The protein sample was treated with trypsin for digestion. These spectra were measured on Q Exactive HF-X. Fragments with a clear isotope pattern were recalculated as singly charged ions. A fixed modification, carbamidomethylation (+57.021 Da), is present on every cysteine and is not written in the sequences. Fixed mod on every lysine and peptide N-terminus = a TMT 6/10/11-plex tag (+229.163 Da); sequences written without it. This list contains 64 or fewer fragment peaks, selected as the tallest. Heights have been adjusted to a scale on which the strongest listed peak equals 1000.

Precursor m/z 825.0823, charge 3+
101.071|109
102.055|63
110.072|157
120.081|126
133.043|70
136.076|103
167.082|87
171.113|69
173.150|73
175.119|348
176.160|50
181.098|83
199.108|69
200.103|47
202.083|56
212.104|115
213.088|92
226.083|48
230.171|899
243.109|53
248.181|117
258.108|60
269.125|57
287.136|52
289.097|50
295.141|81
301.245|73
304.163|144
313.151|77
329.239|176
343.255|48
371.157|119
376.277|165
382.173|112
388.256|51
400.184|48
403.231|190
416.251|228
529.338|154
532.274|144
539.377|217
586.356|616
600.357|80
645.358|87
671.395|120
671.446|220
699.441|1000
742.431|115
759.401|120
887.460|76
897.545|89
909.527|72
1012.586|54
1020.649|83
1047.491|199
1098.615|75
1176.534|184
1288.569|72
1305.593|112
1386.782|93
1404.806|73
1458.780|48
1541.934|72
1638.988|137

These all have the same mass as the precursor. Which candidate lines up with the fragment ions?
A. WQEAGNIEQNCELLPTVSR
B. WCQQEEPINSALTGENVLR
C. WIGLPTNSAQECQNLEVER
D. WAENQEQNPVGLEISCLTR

C; WIGLPTNSAQECQNLEVER. In terms of matched b and y ions, the counts are 2 for A, 2 for B, 15 for C and 2 for D.

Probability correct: 99%
Assigned peaks: 101.07 -> immonium Q; 102.06 -> immonium E; 133.04 -> immonium C(cam); 171.11 -> int IG; 175.12 -> y1; 181.10 -> int PT-H2O; 199.11 -> int PT; 200.10 -> int AQ; 202.08 -> int NS; 230.17 -> tag ion; 243.11 -> int QN; 258.11 -> int QE; 287.14 -> y2-NH3; 289.10 -> int CQ; 295.14 -> int PTN-H2O; 304.16 -> y2; 313.15 -> int PTN; 388.26 -> a1; 400.18 -> int PTNS; 403.23 -> y3; 416.25 -> b1; 529.34 -> b2; 532.27 -> y4; 586.36 -> b3; 645.36 -> y5; 671.45 -> a4; 699.44 -> b4; 759.40 -> y6; 887.46 -> y7; 897.55 -> b6; 1047.49 -> y8; 1098.62 -> b8; 1176.53 -> y9